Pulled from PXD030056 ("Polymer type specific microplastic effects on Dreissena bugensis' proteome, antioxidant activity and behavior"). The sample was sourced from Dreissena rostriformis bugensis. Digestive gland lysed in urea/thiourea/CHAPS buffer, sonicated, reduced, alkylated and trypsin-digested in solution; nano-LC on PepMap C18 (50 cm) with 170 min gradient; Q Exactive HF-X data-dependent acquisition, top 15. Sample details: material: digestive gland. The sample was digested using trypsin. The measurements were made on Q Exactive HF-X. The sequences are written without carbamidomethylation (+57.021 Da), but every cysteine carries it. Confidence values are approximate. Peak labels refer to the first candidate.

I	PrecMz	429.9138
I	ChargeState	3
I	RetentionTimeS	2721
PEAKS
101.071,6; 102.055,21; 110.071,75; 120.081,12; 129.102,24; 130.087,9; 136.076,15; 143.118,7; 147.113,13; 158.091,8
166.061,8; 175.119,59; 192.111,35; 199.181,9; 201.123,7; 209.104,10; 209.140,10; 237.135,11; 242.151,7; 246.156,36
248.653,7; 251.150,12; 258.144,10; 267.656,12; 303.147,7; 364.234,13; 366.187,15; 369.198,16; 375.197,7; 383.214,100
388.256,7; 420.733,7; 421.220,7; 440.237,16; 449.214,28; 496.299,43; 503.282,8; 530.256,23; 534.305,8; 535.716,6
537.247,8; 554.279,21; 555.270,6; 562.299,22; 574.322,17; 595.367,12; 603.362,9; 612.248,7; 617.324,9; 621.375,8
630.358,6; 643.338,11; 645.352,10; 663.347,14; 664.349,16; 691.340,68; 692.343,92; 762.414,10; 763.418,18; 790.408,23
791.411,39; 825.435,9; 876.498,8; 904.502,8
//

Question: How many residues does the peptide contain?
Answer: 12 residues.

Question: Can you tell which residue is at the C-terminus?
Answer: Residue: arginine (R).

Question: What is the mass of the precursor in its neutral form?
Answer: Using (m/z − 1.00728) × 3, the mass is 1286.720 Da.

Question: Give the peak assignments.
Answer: 175.119 is y1+ +R | 369.198 is y3+ +GH | 440.237 is y4+ +A | 554.279 is y5+ +N | 825.435 is y8+ +SAL | 364.234 is b3+ +LIH | 621.375 is b6+ +VSA | 158.091 is y1-NH3+ | 537.247 is y5-NH3+ | 603.362 is b6-H2O+ | 199.181 is a2+ | 258.144 is internal-VSA | 110.071 is H immonium

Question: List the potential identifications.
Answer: LIHVSALNAGHR
Estimated confidence: high, 99%